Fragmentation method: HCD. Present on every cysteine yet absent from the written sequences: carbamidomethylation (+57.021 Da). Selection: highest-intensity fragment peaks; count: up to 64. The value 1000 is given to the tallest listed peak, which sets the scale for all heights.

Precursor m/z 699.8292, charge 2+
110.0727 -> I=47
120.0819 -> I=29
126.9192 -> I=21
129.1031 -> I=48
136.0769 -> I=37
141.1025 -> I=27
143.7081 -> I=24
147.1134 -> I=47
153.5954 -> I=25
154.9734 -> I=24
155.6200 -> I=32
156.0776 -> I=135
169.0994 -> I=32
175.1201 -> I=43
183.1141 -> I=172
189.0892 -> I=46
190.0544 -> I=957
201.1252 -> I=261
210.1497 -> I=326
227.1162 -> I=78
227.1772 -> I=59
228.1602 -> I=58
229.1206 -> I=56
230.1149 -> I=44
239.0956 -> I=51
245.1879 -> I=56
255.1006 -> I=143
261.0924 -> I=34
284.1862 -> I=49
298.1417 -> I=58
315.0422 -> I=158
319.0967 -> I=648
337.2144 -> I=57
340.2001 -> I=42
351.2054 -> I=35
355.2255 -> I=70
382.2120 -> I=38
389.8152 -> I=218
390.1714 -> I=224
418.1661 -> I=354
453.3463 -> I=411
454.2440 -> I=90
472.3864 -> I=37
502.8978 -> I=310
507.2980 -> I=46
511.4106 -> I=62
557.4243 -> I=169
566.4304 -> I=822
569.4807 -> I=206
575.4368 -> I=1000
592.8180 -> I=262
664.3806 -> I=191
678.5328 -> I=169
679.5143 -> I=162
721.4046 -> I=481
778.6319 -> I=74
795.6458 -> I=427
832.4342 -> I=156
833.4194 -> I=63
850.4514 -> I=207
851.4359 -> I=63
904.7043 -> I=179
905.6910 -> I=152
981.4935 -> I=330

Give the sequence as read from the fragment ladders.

The precursor's neutral mass is 1397.644 Da, given m/z 699.8292 and charge 2+.

y series (read from the C-terminus; start 19.018, water plus a proton):
y1 156.0776: +137.0598 = H
y2 227.1162: +71.0386 = A
y3 340.2001: +113.0839 = L/I
y4 454.2440: +114.0439 = N
y6 664.3806: +210.1366 = perhaps L/I + P (order unknown)
y7 721.4046: +57.0240 = G
y8 850.4514: +129.0468 = E
y9 981.4935: +131.0421 = M
Interval from the last y ion to the full peptide (MH+): 417.16 = a stretch that the mass alone does not identify

b-ion ladder, read starting at the N-terminus, from a single proton (1.007):
b1 190.0544: +189.0471 = M(+15.99) with the terminal +42.01
b2 319.0967: +129.0423 = E
b3 418.1661: +99.0694 = V

What the steps support is (+42.01)-M(+15.99)EVMEG<gap 210.1366>NLAH; they leave the rest open. Mass does not tell L from I, so L stands for either.

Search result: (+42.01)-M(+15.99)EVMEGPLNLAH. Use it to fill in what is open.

PL accounts for the 210.1366 gap (calc. 210.137).
The whole peptide comes to 1397.632 Da, against 1397.644 measured.

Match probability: 0.99
Fragment annotation: 156.0776 y1, 227.1162 y2, 340.2001 y3, 454.2440 y4, 664.3806 y6, 721.4046 y7, 850.4514 y8, 981.4935 y9, 190.0544 b1, 319.0967 b2, 418.1661 b3, 832.4342 y8-H2O, 833.4194 y8-NH3, 255.1006 b2-CH4SO, 390.1714 a3, 382.2120 int. GPLN, 110.0727 immonium H